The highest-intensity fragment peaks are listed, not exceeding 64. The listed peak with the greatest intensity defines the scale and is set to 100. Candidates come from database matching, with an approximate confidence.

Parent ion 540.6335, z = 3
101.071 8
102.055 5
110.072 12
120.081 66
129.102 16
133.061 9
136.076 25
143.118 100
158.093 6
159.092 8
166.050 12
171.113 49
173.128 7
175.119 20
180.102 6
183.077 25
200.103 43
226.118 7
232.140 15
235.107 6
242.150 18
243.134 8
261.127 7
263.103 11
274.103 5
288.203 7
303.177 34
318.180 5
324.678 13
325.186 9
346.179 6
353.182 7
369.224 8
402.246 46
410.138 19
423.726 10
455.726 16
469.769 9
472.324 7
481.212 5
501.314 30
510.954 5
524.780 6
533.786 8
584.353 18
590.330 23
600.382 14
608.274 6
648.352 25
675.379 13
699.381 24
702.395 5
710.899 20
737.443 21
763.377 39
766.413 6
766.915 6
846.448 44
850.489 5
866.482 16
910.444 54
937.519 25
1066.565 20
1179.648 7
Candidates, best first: {"AQAGLLEAEHQAIIR": "high, 99%"}
Chemical formula: C70H118N22O22
Theoretical neutral mass: 1618.8791 Da
Precursor mass error: -0.3 ppm
Explained intensity: 30%
Bond coverage: 11 of 14
Protein match: ESAT-6-like protein EsxL (esxL, P9WNJ5)
Location: 19-33
Precursor neutral mass: 1618.879 Da
Stretches of unproven order: A1-Q2, G4-L5, A12-I13
Peak identities:
- y1, 175.119
- y2, 288.203
- y4, 472.324
- y5, 600.382
- y6, 737.443
- y6 2+, 369.224
- y7, 866.482
- y8, 937.519
- y9, 1066.565
- y9 2+, 533.786
- y10, 1179.648
- y10 2+, 590.330
- y12 2+, 675.379
- y13 2+, 710.899
- b2, 200.103
- y1-NH3, 158.093
- y9-H2O 2+, 524.780
- y14-NH3 2+, 766.413
- b2-NH3, 183.077
- AGL internal, 242.150
- immonium Q, 101.071
- immonium E, 102.055
- immonium H, 110.072
- y14-NH3 2+ iso1, 766.915
Likely co-fragmented peptide: AVFDM[Oxidation]VVAGR/2 at m/z 540.78, with b2 171.113, y2 232.140, y3 303.177, b3 318.180, y4 402.246, y5 501.314, y6 648.352, y7 763.377, y8 910.444

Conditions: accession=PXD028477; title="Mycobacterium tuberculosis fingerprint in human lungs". The study's record names Homo sapiens and Mycobacterium tuberculosis H37Rv. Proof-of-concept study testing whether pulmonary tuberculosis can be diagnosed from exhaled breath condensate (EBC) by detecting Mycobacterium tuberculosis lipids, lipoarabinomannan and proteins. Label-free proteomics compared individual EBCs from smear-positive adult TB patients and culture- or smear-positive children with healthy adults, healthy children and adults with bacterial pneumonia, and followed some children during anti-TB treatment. Proteolysis was carried out with trypsin. MS/MS acquired on Q Exactive HF-X.